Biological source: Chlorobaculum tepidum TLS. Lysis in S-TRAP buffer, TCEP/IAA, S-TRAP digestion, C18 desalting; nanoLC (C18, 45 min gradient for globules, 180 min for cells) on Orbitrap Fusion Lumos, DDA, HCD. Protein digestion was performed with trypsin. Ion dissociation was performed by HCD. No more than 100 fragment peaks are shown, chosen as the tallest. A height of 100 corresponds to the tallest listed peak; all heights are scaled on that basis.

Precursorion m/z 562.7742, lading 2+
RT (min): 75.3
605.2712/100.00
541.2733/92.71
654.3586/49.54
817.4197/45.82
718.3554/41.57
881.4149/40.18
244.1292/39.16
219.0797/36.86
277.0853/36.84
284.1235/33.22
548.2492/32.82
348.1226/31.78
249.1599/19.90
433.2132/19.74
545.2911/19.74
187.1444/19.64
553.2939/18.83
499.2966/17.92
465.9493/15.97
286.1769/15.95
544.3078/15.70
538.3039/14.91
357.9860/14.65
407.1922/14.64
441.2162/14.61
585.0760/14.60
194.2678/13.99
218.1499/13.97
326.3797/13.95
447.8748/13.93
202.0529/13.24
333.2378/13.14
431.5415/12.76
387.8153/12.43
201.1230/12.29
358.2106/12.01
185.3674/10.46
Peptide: SGVYLGPEM(+15.99)R - probable, 90%
Formula: C48H77N13O16S | Theoretical neutral mass: 1123.5332 Da | Error: +0.6 ppm | Explained intensity: 53% | Bonds covered: 4 of 9 | Protein match: Carbamoyl-phosphate synthase, large subunit (carB2, Q8KC34) | Order not shown by the fragments: S1-V3, P7-R10
Peak annotations: 244.1292 [b3]; 284.1235 [int GPE]; 407.1922 [b4]; 441.2162 [y7++]; 541.2733 [y5-CH4SO]; 548.2492 [y4]; 605.2712 [y5]; 654.3586 [y6-CH4SO]; 718.3554 [y6]; 817.4197 [y7-CH4SO]; 881.4149 [y7]